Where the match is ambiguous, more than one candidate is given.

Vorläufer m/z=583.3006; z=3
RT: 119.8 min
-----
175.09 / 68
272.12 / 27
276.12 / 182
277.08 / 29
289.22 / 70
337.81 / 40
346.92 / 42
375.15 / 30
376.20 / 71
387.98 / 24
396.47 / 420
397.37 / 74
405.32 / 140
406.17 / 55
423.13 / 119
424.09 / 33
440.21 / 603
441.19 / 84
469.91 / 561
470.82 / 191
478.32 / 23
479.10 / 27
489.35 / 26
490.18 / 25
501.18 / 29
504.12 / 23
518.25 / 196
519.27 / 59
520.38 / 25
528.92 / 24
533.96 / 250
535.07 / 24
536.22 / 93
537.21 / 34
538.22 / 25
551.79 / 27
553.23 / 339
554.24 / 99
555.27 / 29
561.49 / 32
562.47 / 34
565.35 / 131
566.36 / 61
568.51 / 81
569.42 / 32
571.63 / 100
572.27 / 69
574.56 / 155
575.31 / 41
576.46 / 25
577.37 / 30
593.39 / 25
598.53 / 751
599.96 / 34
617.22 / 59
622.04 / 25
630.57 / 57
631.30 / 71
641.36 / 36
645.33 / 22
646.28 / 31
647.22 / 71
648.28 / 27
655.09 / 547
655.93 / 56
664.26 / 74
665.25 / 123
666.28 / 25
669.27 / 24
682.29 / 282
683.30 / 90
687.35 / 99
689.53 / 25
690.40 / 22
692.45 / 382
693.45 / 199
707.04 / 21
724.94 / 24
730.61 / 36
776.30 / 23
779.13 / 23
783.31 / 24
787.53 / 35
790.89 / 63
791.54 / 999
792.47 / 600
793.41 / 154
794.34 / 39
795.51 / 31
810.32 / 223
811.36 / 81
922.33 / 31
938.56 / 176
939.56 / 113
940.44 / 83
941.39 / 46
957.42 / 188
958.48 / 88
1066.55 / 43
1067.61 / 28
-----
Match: [TMT6plex]-LYSVVFQEIC[Trioxidation]NR
Posterior probability: 90%
Mods: a TMT 6/10/11-plex tag on the N-terminus and trioxidation on C10
Chemical formula: C74[13C]4H123N18[15N]O24S
Cleavages seen: 9 of 11
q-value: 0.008
Measured neutral mass: 1746.880 Da
Peak labels:
* 175.09 = y1
* 272.12 = y2-NH3
* 289.22 = y2
* 423.13 = y3-NH3
* 424.09 = y3-NH3 isotope
* 440.21 = y3
* 441.19 = y3 isotope
* 469.91 = b6²⁺
* 478.32 = a2
* 533.96 = b7²⁺
* 536.22 = y4-NH3
* 537.21 = y4-NH3 isotope
* 553.23 = y4
* 554.24 = y4 isotope
* 565.35 = a3
* 593.39 = b3
* 598.53 = b8²⁺
* 655.09 = b9²⁺
* 664.26 = y5-H2O
* 665.25 = y5-NH3
* 666.28 = y5-NH3 isotope
* 682.29 = y5
* 683.30 = y5 isotope
* 692.45 = b4
* 693.45 = b4 isotope
* 791.54 = b5
* 792.47 = b5 isotope
* 810.32 = y6
* 811.36 = y6 isotope
* 938.56 = b6
* 939.56 = b6 isotope
* 957.42 = y7
* 958.48 = y7 isotope
* 1066.55 = b7
* 1067.61 = b7 isotope

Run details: The origin of the sample is Homo sapiens. Experimental condition: fraction: 18. Enzyme: trypsin. Note that the data were acquired on Orbitrap Fusion Lumos with CID fragmentation. Fragment tolerance: 0.5 m/z.